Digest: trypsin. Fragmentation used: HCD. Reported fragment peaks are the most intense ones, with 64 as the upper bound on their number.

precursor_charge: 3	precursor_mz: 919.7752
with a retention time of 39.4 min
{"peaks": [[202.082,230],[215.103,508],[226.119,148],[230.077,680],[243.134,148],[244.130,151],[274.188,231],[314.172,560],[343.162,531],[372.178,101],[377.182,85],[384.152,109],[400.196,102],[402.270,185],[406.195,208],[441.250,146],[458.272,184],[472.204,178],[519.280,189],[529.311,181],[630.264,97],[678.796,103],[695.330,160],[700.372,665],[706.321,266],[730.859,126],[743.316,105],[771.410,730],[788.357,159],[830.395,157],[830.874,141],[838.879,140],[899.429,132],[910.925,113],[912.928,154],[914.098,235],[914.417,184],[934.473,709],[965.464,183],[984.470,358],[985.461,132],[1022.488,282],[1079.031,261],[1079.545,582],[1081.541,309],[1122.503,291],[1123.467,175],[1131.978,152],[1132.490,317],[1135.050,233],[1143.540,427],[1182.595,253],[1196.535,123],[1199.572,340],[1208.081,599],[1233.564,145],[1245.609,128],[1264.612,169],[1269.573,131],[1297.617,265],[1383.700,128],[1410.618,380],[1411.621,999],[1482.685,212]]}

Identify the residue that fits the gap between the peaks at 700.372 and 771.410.
The difference is 71.038, which corresponds to alanine (A), residue mass 71.037.

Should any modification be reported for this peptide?
No modification to report.

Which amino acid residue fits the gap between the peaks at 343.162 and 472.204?
Peak-to-peak difference 129.042; matches glutamate (E), residue mass 129.043.

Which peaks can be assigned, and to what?
mz,ion
202.082,a2
230.077,b2
243.134,internal LE
343.162,b3
372.178,internal LEE
441.250,y4-NH3
458.272,y4
472.204,b4
529.311,y5
695.330,b12++
700.372,y7
730.859,b13++
771.410,y8
788.357,b14++
830.395,y16-NH3++
838.879,b15++
914.098,prec-NH3+++
934.473,y9
965.464,y18++
984.470,b8
1022.488,y19++
1079.031,y20++
1081.541,b9
1135.050,y21-NH3++
1143.540,y21++
1182.595,y11
1199.572,y22-NH3++
1208.081,y22++
1264.612,y23++
1297.617,y12
1482.685,y14

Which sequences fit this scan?
NDLEELNRPGHNADTFYAGNAPVSR
Certainty: 0.99

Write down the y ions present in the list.
y4, y5, y7, y8, y9, y11, y12, y14, y18, y19, y20, y21, y22 and y23.

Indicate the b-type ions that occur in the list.
b2, b3, b4, b8, b9, b12, b13, b14 and b15.

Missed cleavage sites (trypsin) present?
None present.